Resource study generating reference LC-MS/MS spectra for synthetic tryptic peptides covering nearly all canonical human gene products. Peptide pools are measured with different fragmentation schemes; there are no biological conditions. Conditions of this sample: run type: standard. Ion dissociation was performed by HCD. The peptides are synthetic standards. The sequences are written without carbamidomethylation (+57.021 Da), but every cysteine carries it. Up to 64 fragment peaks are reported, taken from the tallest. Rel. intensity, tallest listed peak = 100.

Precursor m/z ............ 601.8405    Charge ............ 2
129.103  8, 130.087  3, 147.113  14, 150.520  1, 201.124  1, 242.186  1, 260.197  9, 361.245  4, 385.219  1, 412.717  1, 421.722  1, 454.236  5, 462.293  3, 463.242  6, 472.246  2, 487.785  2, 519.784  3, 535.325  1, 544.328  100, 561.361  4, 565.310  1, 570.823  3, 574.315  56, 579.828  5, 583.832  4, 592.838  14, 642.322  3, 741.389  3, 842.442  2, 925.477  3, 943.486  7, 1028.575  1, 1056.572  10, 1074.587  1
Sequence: DLRQEVTTLK
Posterior probability: 99%
Modified residues: none | Molecular formula: C51H91N15O18 | Theoretical neutral mass: 1201.6667 Da | Error: -0.2 ppm | Share of listed intensity explained: 73% | Bonds covered: 8 of 9 | Neutral mass: 1201.666 Da | Stretches of unproven order: Q4-E5
Annotation: y1-H2O (129.103), y1-NH3 (130.087), y1 (147.113), a2 (201.124), y2-H2O (242.186), y2 (260.197), y3 (361.245), b3 (385.219), b7-H2O²⁺ (412.717), b7²⁺ (421.722), y4 (462.293), b8-H2O²⁺ (463.242), b8²⁺ (472.246), y8²⁺ (487.785), b9-H2O²⁺ (519.784), y9-H2O²⁺ (535.325), y9²⁺ (544.328), y5 (561.361), parent-H2O²⁺ (592.838), b5 (642.322), b6 (741.389), b7 (842.442), b8-H2O (925.477), b8 (943.486), a9 (1028.575), b9 (1056.572)